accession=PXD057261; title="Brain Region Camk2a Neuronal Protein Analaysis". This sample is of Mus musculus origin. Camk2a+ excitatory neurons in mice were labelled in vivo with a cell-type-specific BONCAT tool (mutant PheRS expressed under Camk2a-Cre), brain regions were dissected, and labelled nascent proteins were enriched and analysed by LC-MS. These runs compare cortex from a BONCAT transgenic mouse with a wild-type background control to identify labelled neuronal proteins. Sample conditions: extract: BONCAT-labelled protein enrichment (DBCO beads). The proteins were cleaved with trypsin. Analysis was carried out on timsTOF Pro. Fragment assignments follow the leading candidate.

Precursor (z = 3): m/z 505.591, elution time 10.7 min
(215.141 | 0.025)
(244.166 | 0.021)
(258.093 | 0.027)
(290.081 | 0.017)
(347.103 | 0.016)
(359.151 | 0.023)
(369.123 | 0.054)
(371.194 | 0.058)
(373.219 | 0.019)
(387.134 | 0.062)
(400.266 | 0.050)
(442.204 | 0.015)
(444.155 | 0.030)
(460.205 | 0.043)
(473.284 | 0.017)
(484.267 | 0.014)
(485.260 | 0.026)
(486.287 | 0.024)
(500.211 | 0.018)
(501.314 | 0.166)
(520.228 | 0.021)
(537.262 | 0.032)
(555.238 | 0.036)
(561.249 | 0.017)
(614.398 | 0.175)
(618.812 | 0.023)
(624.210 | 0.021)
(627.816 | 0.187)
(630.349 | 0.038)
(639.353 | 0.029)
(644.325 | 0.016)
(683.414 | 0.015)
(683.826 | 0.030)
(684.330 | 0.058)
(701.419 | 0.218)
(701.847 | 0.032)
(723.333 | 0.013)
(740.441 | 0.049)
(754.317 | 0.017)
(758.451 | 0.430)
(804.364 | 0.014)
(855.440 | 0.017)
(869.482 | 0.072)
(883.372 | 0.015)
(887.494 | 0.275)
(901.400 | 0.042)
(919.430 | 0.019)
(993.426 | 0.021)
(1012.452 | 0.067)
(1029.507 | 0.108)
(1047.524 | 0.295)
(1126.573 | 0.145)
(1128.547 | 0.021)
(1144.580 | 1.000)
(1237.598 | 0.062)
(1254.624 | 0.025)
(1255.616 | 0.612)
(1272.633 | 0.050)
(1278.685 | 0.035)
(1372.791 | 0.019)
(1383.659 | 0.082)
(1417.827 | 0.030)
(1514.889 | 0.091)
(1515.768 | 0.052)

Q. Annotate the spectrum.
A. 1144.580 y10 | 1255.616 y11-NH3 | 758.451 y7 | 1047.524 y9 | 887.494 y8 | 627.816 y11-H2O^2+ | 614.398 y5 | 501.314 y4 | 1126.573 y10-H2O | 1029.507 y9-H2O | 1383.659 y12-H2O | 869.482 y8-H2O | 387.134 internal PC(cam)E | 371.194 b3 | 369.123 internal PC(cam)E-H2O | 1272.633 y11 | 400.266 y3 | 740.441 y7-H2O | 444.155 internal PC(cam)EG | 258.093 internal PC(cam) | 1254.624 y11-H2O | 215.141 a2 | 244.166 y2 | 290.081 internal C(cam)E | 347.103 internal C(cam)EG | 683.414 y6-H2O

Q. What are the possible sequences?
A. LEQPC(cam)EGSLTRPK 99%

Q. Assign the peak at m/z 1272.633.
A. m/z 1272.633 = y11; the last 11 residues (QPCEGSLTRPK), charge 1+.

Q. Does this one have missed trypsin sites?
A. Zero missed sites.

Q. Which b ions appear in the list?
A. b3.